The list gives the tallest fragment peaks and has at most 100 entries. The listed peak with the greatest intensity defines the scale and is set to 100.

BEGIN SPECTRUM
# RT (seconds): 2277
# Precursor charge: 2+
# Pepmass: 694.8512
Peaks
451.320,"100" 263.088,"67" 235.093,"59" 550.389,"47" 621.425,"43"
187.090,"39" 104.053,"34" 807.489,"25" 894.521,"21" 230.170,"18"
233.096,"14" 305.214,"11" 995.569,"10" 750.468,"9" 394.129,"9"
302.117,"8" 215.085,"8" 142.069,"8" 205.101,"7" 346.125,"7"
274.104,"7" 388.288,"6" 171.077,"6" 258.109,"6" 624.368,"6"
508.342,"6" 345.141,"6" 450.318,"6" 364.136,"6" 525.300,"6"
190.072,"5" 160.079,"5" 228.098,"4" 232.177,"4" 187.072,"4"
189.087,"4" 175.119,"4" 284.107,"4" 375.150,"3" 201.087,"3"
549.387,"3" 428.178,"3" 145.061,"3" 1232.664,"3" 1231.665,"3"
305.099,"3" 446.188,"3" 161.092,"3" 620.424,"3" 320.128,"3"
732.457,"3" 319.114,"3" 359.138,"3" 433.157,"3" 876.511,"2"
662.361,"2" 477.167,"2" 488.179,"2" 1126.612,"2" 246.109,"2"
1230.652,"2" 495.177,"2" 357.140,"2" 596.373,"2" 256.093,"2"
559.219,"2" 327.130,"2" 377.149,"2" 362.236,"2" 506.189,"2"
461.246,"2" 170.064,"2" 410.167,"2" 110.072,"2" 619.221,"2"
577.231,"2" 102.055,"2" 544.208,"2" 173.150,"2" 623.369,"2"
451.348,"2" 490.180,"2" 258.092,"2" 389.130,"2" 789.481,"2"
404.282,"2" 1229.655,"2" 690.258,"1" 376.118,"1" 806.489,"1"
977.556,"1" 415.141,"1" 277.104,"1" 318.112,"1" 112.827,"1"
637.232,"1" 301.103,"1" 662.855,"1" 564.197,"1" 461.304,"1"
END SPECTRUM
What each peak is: 451.320 = y1 | 550.389 = y2 | 621.425 = y3 | 750.468 = y4 | 807.489 = y5 | 894.521 = y6 | 995.569 = y7 | 1126.612 = y8 | 263.088 = b2 | 394.129 = b3 | 495.177 = b4 | 732.457 = y4-H2O | 789.481 = y5-H2O | 876.511 = y6-H2O | 977.556 = y7-H2O | 376.118 = b3-H2O | 477.167 = b4-H2O | 564.197 = b5-H2O | 235.093 = a2 | 145.061 = int(SG) | 161.092 = int(TS-CO) | 171.077 = int(TS-H2O) | 187.072 = int(GE) | 189.087 = int(TS) | 201.087 = int(EA) | 205.101 = int(MT-CO) | 215.085 = int(MT-H2O) | 228.098 = int(TSG-H2O) | 233.096 = int(MT) | 246.109 = int(TSG) | 256.093 = int(SGE-H2O) | 258.109 = int(GEA) | 274.104 = int(SGE) | 302.117 = int(MTS-H2O) | 320.128 = int(MTS) | 345.141 = int(SGEA) | 346.125 = int(MMT-H2O) | 364.136 = int(MMT) | 375.150 = int(TSGE) | 377.149 = int(MTSG) | 102.055 = imm. E | 104.053 = imm. M | 305.214 = tag ion
Putative peptide: MMMTSGEAVK[TMTpro]
ID confidence: near certain
Modified residues: a TMTpro tag on K10
Molecular formula: C51[13C]7H102N12[15N]2O18S3
Calculated monoisotopic mass: 1387.6834 Da
Mass error: +3.2 ppm
Bond coverage: 8 of 9
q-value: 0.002
Measured neutral mass: 1387.688 Da
Order taken from the database: none

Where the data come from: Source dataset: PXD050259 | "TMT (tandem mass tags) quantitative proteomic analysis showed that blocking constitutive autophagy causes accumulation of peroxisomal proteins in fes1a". The sample comes from Arabidopsis thaliana. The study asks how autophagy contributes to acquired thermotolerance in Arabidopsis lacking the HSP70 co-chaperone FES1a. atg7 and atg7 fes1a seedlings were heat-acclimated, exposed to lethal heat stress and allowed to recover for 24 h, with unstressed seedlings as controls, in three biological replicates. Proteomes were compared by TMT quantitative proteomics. The sample: material: seedlings; medium: MS solid medium. The protease used was trypsin. Fragmentation: HCD; instrument: Q Exactive HF.